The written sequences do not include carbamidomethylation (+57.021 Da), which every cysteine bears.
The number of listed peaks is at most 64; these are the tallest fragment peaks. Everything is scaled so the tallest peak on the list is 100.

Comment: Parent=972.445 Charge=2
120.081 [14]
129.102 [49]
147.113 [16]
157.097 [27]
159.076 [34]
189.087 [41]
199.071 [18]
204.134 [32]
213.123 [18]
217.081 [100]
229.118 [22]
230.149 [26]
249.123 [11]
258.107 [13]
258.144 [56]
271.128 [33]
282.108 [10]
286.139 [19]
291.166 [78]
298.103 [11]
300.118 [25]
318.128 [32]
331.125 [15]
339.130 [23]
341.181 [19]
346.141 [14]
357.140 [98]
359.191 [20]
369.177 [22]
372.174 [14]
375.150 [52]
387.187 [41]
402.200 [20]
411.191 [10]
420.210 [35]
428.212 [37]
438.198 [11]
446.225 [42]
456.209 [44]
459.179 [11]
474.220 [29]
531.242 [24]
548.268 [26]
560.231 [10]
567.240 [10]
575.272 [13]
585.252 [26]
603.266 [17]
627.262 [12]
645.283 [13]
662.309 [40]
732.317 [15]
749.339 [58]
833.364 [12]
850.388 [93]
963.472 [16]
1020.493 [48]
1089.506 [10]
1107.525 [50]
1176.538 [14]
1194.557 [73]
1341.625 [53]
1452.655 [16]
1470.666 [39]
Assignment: SETGVEFSSGITSNQESGK
ID confidence: very high
Modifications: none
Elemental formula: C79H126N22O35
Matched intensity: 83%
Bonds covered: 17 of 18
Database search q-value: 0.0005
Precursor neutral mass: 1942.875 Da
Order not fixed by the main ion series: S1-E2
Labelled peaks:
120.081 [14] = F immonium
129.102 [49] = y_1-H2O
147.113 [16] = y_1
157.097 [27] = internal GV
159.076 [34] = internal TG
189.087 [41] = a_2
199.071 [18] = b_2-H2O
204.134 [32] = y_2
213.123 [18] = ?
217.081 [100] = b_2
229.118 [22] = internal VE
230.149 [26] = ?
249.123 [11] = ?
258.107 [13] = internal QE
258.144 [56] = internal TGV
271.128 [33] = ?
282.108 [10] = ?
286.139 [19] = internal GVE
291.166 [78] = y_3
298.103 [11] = ?
300.118 [25] = b_3-H2O
318.128 [32] = b_3
331.125 [15] = ?
339.130 [23] = ?
341.181 [19] = ?
346.141 [14] = ?
357.140 [98] = b_4-H2O
359.191 [20] = internal SGIT
369.177 [22] = ?
372.174 [14] = ?
375.150 [52] = b_4
387.187 [41] = internal ETGV
402.200 [20] = y_4-H2O
411.191 [10] = ?
420.210 [35] = y_4
428.212 [37] = ?
438.198 [11] = ?
446.225 [42] = a_5
456.209 [44] = b_5-H2O
459.179 [11] = internal SNQE
474.220 [29] = b_5
531.242 [24] = y_5-NH3
548.268 [26] = y_5
560.231 [10] = ?
567.240 [10] = ?
575.272 [13] = ?
585.252 [26] = b_6-H2O
603.266 [17] = b_6
627.262 [12] = ?
645.283 [13] = y_6-NH3
662.309 [40] = y_6
732.317 [15] = b_7-H2O
749.339 [58] = y_7
833.364 [12] = y_8-NH3
850.388 [93] = y_8
963.472 [16] = y_9
1020.493 [48] = y_10
1089.506 [10] = y_11-H2O
1107.525 [50] = y_11
1176.538 [14] = y_12-H2O
1194.557 [73] = y_12
1341.625 [53] = y_13
1452.655 [16] = y_14-H2O
1470.666 [39] = y_14

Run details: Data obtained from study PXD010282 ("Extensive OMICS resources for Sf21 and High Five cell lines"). The study's record names Spodoptera frugiperda and Trichoplusia ni. Proteolysis: trypsin. Fragments with a clear isotope pattern were recalculated as singly charged ions.